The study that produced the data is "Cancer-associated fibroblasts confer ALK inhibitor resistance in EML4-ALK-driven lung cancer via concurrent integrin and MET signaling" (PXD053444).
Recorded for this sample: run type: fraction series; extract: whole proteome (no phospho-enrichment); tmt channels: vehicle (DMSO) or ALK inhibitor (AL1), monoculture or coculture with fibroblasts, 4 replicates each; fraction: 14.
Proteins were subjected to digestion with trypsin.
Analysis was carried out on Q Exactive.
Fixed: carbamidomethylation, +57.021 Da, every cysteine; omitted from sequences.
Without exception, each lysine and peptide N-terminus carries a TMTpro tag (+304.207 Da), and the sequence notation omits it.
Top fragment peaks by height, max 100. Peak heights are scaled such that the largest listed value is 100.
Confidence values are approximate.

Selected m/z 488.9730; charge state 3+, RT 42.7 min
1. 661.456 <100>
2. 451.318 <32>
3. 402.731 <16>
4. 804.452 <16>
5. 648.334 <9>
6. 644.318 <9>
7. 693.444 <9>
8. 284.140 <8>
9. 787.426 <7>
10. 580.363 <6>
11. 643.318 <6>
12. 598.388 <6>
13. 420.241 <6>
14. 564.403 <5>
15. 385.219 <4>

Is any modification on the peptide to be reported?
No.

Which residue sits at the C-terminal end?
It is lysine (K).

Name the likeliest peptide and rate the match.
DRLDPLK, very likely, 95%

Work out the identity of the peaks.
RLD internal	385.219
b4++	402.731
b1	420.241
y1	451.318
y2	564.403
y3	661.456
b4-NH3	787.426
b4	804.452

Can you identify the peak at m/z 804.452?
m/z 804.452 is due to b4, that is, the first 4 residues (DRLD), charge 1+.

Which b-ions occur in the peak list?
b1 and b4.

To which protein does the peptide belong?
WD repeat-containing protein 70 (WDR70, Q9NW82), residues 554 to 560.